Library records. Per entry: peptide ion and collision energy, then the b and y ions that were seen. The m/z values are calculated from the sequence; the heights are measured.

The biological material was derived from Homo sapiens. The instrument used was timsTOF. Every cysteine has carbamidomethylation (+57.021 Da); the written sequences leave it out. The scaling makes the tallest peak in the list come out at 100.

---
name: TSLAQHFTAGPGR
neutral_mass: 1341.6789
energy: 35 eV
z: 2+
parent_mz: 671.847
peaks:
  302.17: 38  # b3+
  373.21: 55  # b4+
  386.21: 45  # y4+
  457.25: 71  # y5+
  501.27: 55  # b5+
  558.30: 53  # y6+
  638.33: 55  # b6+
  705.37: 100  # y7+
  785.39: 34  # b7+
  842.43: 49  # y8+
  886.44: 57  # b8+
  957.48: 31  # b9+
  970.49: 47  # y9+
  1014.50: 45  # b10+
  1041.52: 44  # y10+

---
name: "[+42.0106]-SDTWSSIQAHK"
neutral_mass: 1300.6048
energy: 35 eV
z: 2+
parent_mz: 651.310
peaks:
  284.17: 37  # y2+
  346.12: 18  # b3+
  355.21: 27  # y3+
  483.27: 34  # y4+
  532.20: 19  # b4+
  596.35: 27  # y5+
  619.24: 40  # b5+
  683.38: 57  # y6+
  770.42: 100  # y7+
  956.49: 43  # y8+
  1057.54: 14  # y9+
  1155.51: 11  # b10+
  1172.57: 4  # y10+

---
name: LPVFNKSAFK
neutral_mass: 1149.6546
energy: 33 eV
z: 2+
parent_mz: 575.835
peaks:
  571.32: 19  # b5+
  694.39: 17  # y6+
  841.46: 100  # y7+
  940.53: 25  # y8+
  1037.58: 12  # y9+

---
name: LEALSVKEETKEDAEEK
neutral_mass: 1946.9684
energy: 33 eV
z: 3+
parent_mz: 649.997
peaks:
  243.13: 30  # b2+
  314.17: 37  # b3+
  405.20: 29  # y3+
  424.70: 47  # y7++
  427.26: 48  # b4+
  475.23: 34  # y8++
  476.24: 69  # y4+
  591.26: 35  # y5+
  668.32: 47  # y11++
  717.85: 36  # y12++
  720.30: 48  # y6+
  736.88: 43  # b13++
  761.37: 100  # y13++
  817.91: 36  # y14++
  836.92: 18  # b15++
  848.40: 13  # y7+
  853.43: 55  # y15++
  901.44: 53  # b16++
  917.95: 74  # y16++
  949.45: 32  # y8+
  999.54: 32  # b9+
  1078.49: 15  # y9+
  1100.58: 21  # b10+
  1207.53: 37  # y10+

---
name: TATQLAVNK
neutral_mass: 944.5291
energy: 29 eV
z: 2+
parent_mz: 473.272
peaks:
  261.16: 27  # y2+
  274.14: 21  # b3+
  360.22: 16  # y3+
  402.20: 9  # b4+
  431.26: 71  # y4+
  515.28: 9  # b5+
  544.35: 100  # y5+
  586.32: 22  # b6+
  672.40: 36  # y6+
  685.39: 23  # b7+
  773.45: 64  # y7+
  844.49: 14  # y8+

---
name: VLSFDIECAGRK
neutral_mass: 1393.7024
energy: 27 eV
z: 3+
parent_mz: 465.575
peaks:
  417.22: 70  # y7++
  431.27: 100  # y4+
  548.27: 84  # y9++
  591.30: 49  # y5+
  591.78: 86  # y10++
  720.35: 57  # y6+
  833.43: 36  # y7+
  948.46: 31  # y8+

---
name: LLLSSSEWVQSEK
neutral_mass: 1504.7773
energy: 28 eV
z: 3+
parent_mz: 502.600
peaks:
  453.22: 100  # y7++
  583.77: 66  # y10++
  640.31: 85  # y11++
  696.85: 37  # y12++
  992.47: 40  # y8+
  1166.53: 21  # y10+

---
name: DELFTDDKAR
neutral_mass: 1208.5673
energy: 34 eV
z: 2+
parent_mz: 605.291
peaks:
  245.08: 100  # b2+
  246.16: 53  # y2+
  358.16: 60  # b3+
  374.25: 42  # y3+
  489.28: 33  # y4+
  604.30: 54  # y5+
  705.35: 99  # y6+
  852.42: 92  # y7+
  965.51: 99  # y8+

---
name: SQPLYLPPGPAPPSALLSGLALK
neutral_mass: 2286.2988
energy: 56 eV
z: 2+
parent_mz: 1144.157
peaks:
  331.23: 100  # y3+
  426.23: 36  # b4+
  589.30: 46  # b5+
  701.46: 24  # y7+
  702.38: 74  # b6+
  799.43: 45  # b7+
  814.54: 22  # y8+
  953.51: 18  # b9+
  1585.93: 40  # y17+

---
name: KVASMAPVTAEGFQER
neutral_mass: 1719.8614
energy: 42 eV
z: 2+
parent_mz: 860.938
peaks:
  386.24: 33  # b4+
  432.22: 31  # y3+
  517.28: 41  # b5+
  579.29: 100  # y4+
  588.32: 51  # b6+
  636.31: 26  # y5+
  784.44: 8  # b8+
  937.44: 39  # y8+
  1036.51: 49  # y9+
  1133.56: 54  # y10+
  1204.60: 41  # y11+
  1335.64: 20  # y12+
  1493.71: 33  # y14+

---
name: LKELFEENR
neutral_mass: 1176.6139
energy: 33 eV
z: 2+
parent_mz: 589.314
peaks:
  371.23: 100  # b3+
  418.20: 98  # y3+
  547.25: 79  # y4+
  631.38: 18  # b5+
  694.32: 48  # y5+
  807.40: 65  # y6+
  889.47: 46  # b7+
  936.44: 86  # y7+
  1064.54: 61  # y8+

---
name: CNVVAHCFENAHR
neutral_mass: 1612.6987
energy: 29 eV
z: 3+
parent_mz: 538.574
peaks:
  275.08: 22  # b2+
  374.15: 42  # b3+
  467.20: 42  # y7++
  497.26: 80  # y4+
  535.73: 51  # y8++
  571.25: 53  # y9++
  620.79: 100  # y10++
  626.30: 21  # y5+
  670.32: 58  # y11++
  681.31: 34  # b6+
  773.37: 54  # y6+
  933.40: 23  # y7+
  1070.46: 28  # y8+
  1141.50: 45  # y9+
  1240.56: 23  # y10+